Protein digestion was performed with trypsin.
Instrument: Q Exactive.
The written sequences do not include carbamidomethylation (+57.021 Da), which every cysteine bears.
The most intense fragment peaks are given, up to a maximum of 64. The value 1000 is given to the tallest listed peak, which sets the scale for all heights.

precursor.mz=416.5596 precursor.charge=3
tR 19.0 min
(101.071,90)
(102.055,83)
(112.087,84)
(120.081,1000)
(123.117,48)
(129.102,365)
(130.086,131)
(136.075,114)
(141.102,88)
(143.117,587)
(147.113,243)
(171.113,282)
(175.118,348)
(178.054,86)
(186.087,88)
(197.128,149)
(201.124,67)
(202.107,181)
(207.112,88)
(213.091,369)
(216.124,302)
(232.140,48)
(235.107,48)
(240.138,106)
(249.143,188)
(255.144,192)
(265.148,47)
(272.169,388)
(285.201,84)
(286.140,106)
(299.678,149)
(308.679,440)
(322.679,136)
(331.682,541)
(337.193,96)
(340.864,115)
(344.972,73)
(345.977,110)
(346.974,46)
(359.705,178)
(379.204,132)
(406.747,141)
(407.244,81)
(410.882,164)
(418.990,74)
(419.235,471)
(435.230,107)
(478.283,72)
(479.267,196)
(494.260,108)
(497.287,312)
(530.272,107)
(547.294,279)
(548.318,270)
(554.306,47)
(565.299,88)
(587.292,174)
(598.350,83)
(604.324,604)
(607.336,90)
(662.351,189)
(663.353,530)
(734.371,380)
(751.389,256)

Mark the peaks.
Imm-Q (101.071) | Imm-R-NH3 (112.087) | Imm-F (120.081) | y(1)+ (175.118) | internal-GQ (186.087) | b(4)-H2O++ (240.138) | b(4)++ (249.143) | y(2)-NH3+ (255.144) | y(2)+ (272.169) | b(2)+ (285.201) | b(5)++ (322.679) | p-NH3+++ (410.882) | y(3)+ (419.235) | b(4)-H2O+ (479.267) | b(4)+ (497.287) | y(4)-NH3+ (530.272) | y(4)+ (547.294) | y(5)-NH3+ (587.292) | y(5)+ (604.324) | y(6)-NH3+ (734.371) | y(6)+ (751.389)

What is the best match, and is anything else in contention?
RKPDFGQFPR
Confidence: very high, 99%
Other candidates: n/a